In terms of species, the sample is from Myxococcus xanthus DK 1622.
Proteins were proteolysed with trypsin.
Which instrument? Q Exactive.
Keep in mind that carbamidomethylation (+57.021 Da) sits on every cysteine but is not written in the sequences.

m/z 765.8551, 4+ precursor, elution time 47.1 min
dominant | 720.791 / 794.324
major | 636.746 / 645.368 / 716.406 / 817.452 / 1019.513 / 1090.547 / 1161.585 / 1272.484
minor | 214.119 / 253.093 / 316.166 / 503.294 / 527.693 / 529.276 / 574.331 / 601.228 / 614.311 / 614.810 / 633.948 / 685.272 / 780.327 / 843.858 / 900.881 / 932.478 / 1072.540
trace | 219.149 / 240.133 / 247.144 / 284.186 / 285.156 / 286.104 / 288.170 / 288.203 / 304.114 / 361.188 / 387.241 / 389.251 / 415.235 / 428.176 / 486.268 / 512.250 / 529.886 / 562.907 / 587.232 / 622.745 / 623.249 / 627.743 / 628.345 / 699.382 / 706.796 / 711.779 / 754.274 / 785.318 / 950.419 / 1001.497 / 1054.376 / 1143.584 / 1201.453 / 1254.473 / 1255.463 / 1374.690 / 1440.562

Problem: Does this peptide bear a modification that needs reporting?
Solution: Negative.

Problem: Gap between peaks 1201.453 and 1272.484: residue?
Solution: The step is 71.031; alanine (A) has residue mass 71.037 and matches it.

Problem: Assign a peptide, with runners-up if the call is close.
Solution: DHGFCHANDFAPAFVNVAASDTAAANTIR (prob. 99%)

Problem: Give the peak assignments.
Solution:
214.119 internal-VN
219.149 internal-FV-CO
240.133 internal-APA
247.144 internal-FV
253.093 b2
285.156 internal-NVA
286.104 internal-SDT-H2O
288.203 y2
304.114 internal-SDT
316.166 internal-FAP
361.188 internal-FVN
389.251 y3
415.235 internal-PAFV
486.268 y4-NH3
503.294 y4
527.693 b9^2
529.276 internal-PAFVN
529.886 b14^3
562.907 b15^3
574.331 y5
601.228 b10^2
627.743 b11-H2O^2
628.345 y6-NH3
633.948 b17^3
636.746 b11^2
645.368 y6
685.272 b12^2
699.382 y7-NH3
711.779 b13-H2O^2
716.406 y7
720.791 b13^2
754.274 b6
785.318 b14-H2O^2
794.324 b14^2
817.452 y8
843.858 b15^2
900.881 b16^2
932.478 y9
950.419 b17^2
1001.497 y10-H2O
1019.513 y10
1054.376 b9
1072.540 y11-H2O
1090.547 y11
1143.584 y12-H2O
1161.585 y12
1201.453 b10
1254.473 b11-H2O
1255.463 b11-NH3
1272.484 b11
1374.690 y14
1440.562 b13